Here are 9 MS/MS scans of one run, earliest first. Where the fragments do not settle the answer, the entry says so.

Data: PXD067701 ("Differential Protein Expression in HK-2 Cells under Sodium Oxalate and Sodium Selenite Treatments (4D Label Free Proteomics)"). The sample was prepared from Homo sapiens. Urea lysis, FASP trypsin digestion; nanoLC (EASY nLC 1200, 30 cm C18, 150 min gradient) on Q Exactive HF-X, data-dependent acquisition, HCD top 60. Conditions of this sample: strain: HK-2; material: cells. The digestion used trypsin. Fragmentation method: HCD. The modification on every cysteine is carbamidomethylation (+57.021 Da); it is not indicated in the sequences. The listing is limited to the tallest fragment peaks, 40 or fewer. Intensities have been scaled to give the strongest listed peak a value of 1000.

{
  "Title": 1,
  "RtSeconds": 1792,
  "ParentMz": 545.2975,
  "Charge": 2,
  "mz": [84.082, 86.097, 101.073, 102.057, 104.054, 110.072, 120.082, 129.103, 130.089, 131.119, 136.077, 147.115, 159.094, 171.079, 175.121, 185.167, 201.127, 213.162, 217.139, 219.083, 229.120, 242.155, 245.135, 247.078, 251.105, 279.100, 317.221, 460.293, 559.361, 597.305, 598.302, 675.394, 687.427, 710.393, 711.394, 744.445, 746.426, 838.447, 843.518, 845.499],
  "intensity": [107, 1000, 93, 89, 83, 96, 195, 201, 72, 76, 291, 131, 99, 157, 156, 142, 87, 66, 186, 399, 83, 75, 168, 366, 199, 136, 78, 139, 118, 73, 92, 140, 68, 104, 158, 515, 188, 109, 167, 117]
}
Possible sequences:
- DMVGQVAITR | very strong, 99%
Theoretical neutral mass: 1088.5648 Da
Mass error: +14.3 ppm
Share of listed intensity explained: 46%
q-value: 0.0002
Source protein: 2-oxoglutarate dehydrogenase complex component E1 (OGDH, Q02218)
Neutral mass: 1088.580 Da
Fragment assignments: 86.097 [Imm-L/I]; 744.445 [y7]; 219.083 [a2]; 247.078 [b2]; 843.518 [y8]; 175.121 [y1]; 460.293 [y4]; 559.361 [y5]; 101.073 [Imm-Q]; 104.054 [Imm-M]; 687.427 [y6]

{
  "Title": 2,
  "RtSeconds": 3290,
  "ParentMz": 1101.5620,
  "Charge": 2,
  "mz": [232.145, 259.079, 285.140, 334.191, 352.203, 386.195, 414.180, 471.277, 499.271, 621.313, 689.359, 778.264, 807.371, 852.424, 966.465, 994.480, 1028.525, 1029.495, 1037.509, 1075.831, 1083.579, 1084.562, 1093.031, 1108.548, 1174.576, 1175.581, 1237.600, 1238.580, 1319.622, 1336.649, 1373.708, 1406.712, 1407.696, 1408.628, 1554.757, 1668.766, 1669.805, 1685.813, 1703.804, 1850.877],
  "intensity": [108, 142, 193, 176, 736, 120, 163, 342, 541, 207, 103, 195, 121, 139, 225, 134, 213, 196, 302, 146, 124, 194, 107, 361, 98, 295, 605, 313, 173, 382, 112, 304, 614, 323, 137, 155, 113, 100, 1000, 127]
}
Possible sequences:
- LTHFPTVSGSPASLADSMQQK | strong, 90%
Theoretical neutral mass: 2201.0787 Da
Mass error: +14.0 ppm
Share of listed intensity explained: 42%
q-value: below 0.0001
Neutral mass: 2201.109 Da
Fragment assignments: 1703.804 [y17]; 352.203 [b3]; 499.271 [b4]; 471.277 [a4]; 1175.581 [y11]; 621.313 [y5]; 334.191 [b3-H2O]; 1319.622 [y13]; 852.424 [y17 2+]; 994.480 [y19 2+]; 1850.877 [y18]; 807.371 [y7]; 1093.031 [precursor-NH3 2+]; 689.359 [b14-H2O 2+]; 1685.813 [y17-H2O]

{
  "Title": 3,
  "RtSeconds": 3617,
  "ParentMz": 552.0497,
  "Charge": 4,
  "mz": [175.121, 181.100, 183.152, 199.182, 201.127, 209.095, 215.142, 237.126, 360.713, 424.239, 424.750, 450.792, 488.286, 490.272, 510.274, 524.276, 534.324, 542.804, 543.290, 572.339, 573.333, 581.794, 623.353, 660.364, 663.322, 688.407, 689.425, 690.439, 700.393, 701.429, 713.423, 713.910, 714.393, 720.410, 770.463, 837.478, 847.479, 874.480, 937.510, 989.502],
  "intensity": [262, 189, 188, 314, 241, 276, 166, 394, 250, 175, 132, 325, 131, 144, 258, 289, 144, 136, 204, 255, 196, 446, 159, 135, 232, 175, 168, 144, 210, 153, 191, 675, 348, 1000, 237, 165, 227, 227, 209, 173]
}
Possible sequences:
- DGTELELKENDIKPLTSFR | strong, 90%
Theoretical neutral mass: 2204.1325 Da
Mass error: +16.9 ppm
Share of listed intensity explained: 22%
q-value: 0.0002
Source protein: Delta(14)-sterol reductase LBR (LBR, Q14739)
Neutral mass: 2204.170 Da
Fragment assignments: 720.410 [y6]; 175.121 [y1]; 510.274 [y4]; 360.713 [y6 2+]; 623.353 [y5]; 660.364 [y11 2+]; 424.750 [y7 2+]

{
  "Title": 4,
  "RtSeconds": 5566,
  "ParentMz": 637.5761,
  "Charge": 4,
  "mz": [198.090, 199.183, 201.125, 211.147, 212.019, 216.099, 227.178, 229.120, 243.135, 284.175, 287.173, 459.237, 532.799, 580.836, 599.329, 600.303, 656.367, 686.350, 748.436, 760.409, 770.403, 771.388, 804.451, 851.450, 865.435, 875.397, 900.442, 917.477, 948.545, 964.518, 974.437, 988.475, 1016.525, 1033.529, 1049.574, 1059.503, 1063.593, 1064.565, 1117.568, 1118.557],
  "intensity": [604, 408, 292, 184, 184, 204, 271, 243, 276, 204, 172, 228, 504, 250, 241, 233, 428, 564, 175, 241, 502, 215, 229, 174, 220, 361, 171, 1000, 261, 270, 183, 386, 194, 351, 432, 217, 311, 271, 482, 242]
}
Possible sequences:
- GSAVCVYHLSDIQTVFNGPFAHK | strong, 90%
Theoretical neutral mass: 2546.2376 Da
Mass error: +14.8 ppm
Share of listed intensity explained: 31%
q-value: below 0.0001
Source protein: Semaphorin-3C (SEMA3C, Q99985)
Neutral mass: 2546.275 Da
Fragment assignments: 917.477 [y8]; 198.090 [b3-H2O]; 770.403 [y7]; 1117.568 [y10]; 599.329 [y5]; 459.237 [y8 2+]; 216.099 [b3]; 284.175 [y2]; 1016.525 [y9]; 900.442 [y8-NH3]

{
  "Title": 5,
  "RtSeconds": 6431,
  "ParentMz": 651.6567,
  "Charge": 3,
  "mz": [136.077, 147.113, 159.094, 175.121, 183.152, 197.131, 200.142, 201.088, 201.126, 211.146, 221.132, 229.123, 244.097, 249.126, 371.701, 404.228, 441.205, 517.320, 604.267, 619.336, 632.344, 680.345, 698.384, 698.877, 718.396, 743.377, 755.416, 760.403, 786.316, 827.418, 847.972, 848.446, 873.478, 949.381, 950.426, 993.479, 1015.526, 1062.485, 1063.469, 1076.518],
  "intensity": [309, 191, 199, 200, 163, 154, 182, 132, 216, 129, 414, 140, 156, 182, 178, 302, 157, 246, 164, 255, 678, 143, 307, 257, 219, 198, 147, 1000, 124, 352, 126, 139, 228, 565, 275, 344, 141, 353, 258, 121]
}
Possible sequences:
- TFAEVTDLDNEVNNMLK | strong, 90%
Theoretical neutral mass: 1951.9197 Da
Mass error: +14.6 ppm
Share of listed intensity explained: 11%
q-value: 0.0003
Source protein: Laminin subunit gamma-1 (LAMC1, P11047)
Neutral mass: 1951.948 Da
Fragment assignments: 221.132 [a2]; 718.396 [y6]; 147.113 [y1]; 249.126 [b2]; 1076.518 [y9]

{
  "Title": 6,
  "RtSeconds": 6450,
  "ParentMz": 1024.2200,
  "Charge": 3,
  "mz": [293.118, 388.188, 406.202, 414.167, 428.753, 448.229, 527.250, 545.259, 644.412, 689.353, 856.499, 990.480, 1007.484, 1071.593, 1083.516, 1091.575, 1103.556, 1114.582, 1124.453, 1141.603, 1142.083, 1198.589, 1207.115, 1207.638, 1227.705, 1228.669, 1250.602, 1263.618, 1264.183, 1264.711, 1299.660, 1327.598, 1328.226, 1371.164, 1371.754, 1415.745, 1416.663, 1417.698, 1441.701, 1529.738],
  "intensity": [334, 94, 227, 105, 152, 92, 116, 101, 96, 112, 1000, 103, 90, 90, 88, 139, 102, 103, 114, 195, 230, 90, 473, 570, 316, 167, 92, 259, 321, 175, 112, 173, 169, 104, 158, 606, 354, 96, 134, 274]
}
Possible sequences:
- LSESGAIMTDLEENPKKPIEDVLLSSVR | weak, 60%
Neutral mass: 3069.638 Da
Fragment assignments: 1207.115 [y21 2+]; 1227.705 [y11]; 1141.603 [y20 2+]; 527.250 [b6-H2O]; 545.259 [b6]; 1083.516 [b20-NH3 2+]

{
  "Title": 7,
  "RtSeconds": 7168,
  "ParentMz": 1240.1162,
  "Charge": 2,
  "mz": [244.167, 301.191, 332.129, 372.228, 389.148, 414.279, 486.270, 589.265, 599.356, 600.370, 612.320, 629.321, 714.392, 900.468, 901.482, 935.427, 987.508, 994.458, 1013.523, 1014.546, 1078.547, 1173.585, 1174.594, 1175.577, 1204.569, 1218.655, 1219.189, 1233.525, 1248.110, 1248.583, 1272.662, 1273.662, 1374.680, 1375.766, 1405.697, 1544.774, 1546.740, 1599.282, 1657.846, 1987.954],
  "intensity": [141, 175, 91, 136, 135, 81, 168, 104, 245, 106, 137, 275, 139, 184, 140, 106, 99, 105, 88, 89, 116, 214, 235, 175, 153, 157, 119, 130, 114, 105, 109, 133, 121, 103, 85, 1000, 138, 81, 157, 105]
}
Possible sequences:
- YCPAGCLLPFAEISGTIPHGYR | strong, 90%
Theoretical neutral mass: 2478.1824 Da
Mass error: +14.3 ppm
Share of listed intensity explained: 33%
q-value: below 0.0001
Source protein: Discoidin, CUB and LCCL domain-containing protein 2 (DCBLD2, Q96PD2)
Neutral mass: 2478.218 Da
Fragment assignments: 1544.774 [y14]; 629.321 [y5]; 900.468 [y8]; 1657.846 [y15]; 612.320 [int. PAGCLL]; 1078.547 [y20 2+]; 935.427 [b8]; 987.508 [y9]

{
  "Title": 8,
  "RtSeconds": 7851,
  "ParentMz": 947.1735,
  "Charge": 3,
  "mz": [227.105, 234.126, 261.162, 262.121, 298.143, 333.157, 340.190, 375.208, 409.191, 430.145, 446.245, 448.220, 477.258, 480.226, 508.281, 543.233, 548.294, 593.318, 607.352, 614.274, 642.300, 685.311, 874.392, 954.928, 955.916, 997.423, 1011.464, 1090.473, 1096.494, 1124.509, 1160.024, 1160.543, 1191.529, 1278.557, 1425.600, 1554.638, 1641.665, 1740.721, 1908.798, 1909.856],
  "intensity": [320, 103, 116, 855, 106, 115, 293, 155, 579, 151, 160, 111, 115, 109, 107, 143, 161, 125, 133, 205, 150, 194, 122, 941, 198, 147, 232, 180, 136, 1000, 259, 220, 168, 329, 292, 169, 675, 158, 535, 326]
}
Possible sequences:
- AHNAVVTSAIFAPNPSLMLSLDVQSEK | weak, 45%
Neutral mass: 2838.499 Da
Fragment assignments: none made

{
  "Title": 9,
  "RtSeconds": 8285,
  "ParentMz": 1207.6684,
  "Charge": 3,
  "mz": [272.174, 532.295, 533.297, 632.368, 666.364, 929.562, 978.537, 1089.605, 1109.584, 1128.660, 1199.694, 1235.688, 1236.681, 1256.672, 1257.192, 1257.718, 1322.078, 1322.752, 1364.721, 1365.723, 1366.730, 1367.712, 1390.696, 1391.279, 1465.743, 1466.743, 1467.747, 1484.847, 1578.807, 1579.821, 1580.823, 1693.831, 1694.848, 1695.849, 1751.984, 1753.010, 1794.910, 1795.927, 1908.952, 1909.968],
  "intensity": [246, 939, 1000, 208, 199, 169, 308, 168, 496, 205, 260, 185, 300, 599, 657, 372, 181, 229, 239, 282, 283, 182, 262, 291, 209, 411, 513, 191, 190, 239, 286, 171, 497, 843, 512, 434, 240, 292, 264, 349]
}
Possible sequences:
- VIGTLEEVHMPQNGINHPGITALAQAFAVNPLLR | weak, 60%
Neutral mass: 3619.983 Da
Fragment assignments: 1256.672 [y24 2+]; 1751.984 [y17]; 1109.584 [b10]; 978.537 [b9]; 1199.694 [y11]; 1128.660 [y10]; 1484.847 [y14]; 929.562 [y8]